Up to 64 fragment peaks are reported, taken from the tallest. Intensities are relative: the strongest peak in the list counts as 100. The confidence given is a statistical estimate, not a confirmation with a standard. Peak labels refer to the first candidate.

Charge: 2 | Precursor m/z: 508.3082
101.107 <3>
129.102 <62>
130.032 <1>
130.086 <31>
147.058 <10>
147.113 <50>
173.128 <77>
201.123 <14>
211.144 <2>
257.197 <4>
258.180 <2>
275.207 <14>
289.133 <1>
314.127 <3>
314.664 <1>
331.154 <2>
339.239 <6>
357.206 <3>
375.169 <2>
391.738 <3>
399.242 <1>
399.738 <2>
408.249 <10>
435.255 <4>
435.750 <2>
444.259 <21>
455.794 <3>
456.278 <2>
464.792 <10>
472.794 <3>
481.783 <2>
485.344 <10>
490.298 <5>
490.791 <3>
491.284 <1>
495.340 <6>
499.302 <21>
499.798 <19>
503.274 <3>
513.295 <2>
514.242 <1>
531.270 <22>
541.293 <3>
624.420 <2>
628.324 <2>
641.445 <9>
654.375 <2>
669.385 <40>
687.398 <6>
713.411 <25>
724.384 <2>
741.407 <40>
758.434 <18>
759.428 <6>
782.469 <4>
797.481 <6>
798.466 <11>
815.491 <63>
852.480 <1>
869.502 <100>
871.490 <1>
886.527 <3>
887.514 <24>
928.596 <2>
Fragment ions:
  147.113 y1 +K
  275.207 y2 +K
  485.344 y4 +PL
  641.445 y5 +R
  815.491 y6 +C[+71.0371]
  408.249 y6++
  464.792 y7++ +L
  201.123 b2 +SL
  375.169 b3 +C[+71.0371]
  531.270 b4 +R
  628.324 b5 +P
  314.664 b5++
  741.407 b6 +L
  869.502 b7 +K
  435.255 b7++
  129.102 y1-H2O
  130.086 y1-NH3
  257.197 y2-H2O
  258.180 y2-NH3
  624.420 y5-NH3
  798.466 y6-NH3
  399.738 y6-NH3++
  456.278 y7-NH3++
  514.242 b4-NH3
  724.384 b6-NH3
  852.480 b7-NH3
  173.128 a2
  503.274 a4
  713.411 a6
  499.302 prec-H2O++
  499.798 prec-NH3++
  211.144 int(PL)
  331.154 int(C[+71.0371]R)
  339.239 int(PLK)
  495.340 int(RPLK)
  541.293 int(LC[+71.0371]RP)
  101.107 imm K
Proposed sequence: SLC[+71.0371]RPLKK - fairly confident
Mods: propionamide on C3
Elemental formula: C44H82N14O11S
Calculated mass: 1014.6008 Da
Error: +1.0 ppm
Bond coverage: 7 of 7
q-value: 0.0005
Organism: Akkermansia muciniphila
Measured neutral mass: 1014.602 Da
Residues whose order the peaks leave open: none

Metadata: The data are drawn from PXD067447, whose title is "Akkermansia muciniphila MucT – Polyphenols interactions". Sample species: Akkermansia muciniphila ATCC BAA-835. Sample conditions: strain: MucT (ATCC BAA-835); material: cells; medium: basal medium; treatment: vehicle control; time: 21 h. Digested with trypsin. Tandem mass spectra were obtained on Orbitrap Exploris 480 by means of HCD fragmentation.